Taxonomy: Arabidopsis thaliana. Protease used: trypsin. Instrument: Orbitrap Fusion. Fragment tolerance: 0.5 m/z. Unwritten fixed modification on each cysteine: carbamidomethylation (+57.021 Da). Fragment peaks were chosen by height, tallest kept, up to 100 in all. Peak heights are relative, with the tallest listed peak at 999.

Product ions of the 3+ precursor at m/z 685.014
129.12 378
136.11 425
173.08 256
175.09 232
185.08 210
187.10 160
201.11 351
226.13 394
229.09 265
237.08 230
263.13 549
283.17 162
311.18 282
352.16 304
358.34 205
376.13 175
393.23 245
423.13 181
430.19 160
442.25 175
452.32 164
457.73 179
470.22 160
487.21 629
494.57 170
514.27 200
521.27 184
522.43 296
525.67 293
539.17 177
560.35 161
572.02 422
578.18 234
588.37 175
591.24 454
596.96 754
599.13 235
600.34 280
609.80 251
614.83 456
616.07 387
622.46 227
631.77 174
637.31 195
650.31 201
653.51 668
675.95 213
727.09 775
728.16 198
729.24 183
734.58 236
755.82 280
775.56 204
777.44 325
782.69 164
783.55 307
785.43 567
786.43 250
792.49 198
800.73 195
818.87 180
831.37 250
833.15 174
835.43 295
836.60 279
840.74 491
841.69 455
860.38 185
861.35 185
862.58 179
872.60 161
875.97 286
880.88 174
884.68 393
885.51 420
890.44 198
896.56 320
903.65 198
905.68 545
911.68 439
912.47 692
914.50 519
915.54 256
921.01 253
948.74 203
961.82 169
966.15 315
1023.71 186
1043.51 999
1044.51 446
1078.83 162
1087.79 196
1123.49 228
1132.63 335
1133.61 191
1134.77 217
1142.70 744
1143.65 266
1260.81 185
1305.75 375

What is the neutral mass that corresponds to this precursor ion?
2052.020 Da, where the mass equals 3 times (m/z − 1.00728).

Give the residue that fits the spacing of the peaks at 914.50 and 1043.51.
Between the peaks lies a gap of 129.01, matching glutamate (E), for which the residue mass is 129.04.

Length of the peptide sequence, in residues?
It contains 18 residues.

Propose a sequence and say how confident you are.
GSVEDIFYVEEGKLPNTR
Certainty: high

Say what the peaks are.
y1 at 175.09, y4 at 487.21, y5 at 600.34, y7 at 785.43, y7^2+ at 393.23, y8 at 914.50, y8^2+ at 457.73, y9 at 1043.51, y9^2+ at 522.43, y10 at 1142.70, y10^2+ at 572.02, y11 at 1305.75, y11^2+ at 653.51, y12^2+ at 727.09, y13^2+ at 783.55, y14^2+ at 840.74, y15^2+ at 905.68, y16^3+ at 637.31, b3-H2O at 226.13, b5-H2O or y4-NH3 at 470.22, imm(Y) at 136.11, y7 13C at 786.43, y8 13C at 915.54, y9 13C at 1044.51, y10 13C at 1143.65

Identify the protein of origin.
CRM-domain containing factor CFM3A, chloroplastic/mitochondrial (CFM3A, F4J2U9), residues 149 to 166 (shared; other genes: 4).

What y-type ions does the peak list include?
y1, y4, y5, y7, y8, y9, y10, y11, y12, y13, y14, y15 and y16.

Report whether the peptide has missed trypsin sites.
n = 1; after K13.